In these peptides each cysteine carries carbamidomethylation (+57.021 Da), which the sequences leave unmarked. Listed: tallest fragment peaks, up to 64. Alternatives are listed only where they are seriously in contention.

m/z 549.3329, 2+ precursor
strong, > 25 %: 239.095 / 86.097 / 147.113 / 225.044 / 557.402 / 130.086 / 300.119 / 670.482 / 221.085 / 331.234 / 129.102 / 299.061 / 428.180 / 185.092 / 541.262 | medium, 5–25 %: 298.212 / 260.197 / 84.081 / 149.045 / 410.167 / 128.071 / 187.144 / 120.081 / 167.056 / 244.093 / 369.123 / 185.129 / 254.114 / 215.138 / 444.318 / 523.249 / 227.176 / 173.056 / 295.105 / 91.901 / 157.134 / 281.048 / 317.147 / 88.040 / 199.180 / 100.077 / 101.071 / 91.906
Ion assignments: 147.113 [y1], 260.197 [y2], 331.234 [y3], 444.318 [y4], 557.402 [y5], 670.482 [y6], 128.071 [b1], 185.092 [b2], 300.119 [b3], 428.180 [b4], 541.262 [b5], 129.102 [y1-H2O], 130.086 [y1-NH3], 410.167 [b4-H2O], 523.249 [b5-H2O], 100.077 [a1], 157.134 [int LA-CO], 173.056 [int GD], 185.129 [int LA], 199.180 [int IL-CO], 227.176 [int IL], 244.093 [int DQ], 298.212 [int LLA], 84.081 [immonium K-NH3], 86.097 [immonium L/I], 88.040 [immonium D], 101.071 [immonium Q]
Likeliest peptide: [Formyl]-VGDQILLAIK (0.85)
Calculated mass: 1096.6492 Da
Mass error: +1.9 ppm
Explained intensity: 65%
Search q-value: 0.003
From protein: Large ribosomal subunit protein uL14m (MRPL14, Q6P1L8)
Taxon: Homo sapiens
Precursor neutral mass: 1096.651 Da
Residues the ladder does not order: none

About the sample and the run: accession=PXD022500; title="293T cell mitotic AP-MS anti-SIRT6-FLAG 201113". The sample was taken from Homo sapiens. Proteins were digested with trypsin. Measured on Q Exactive HF (HCD).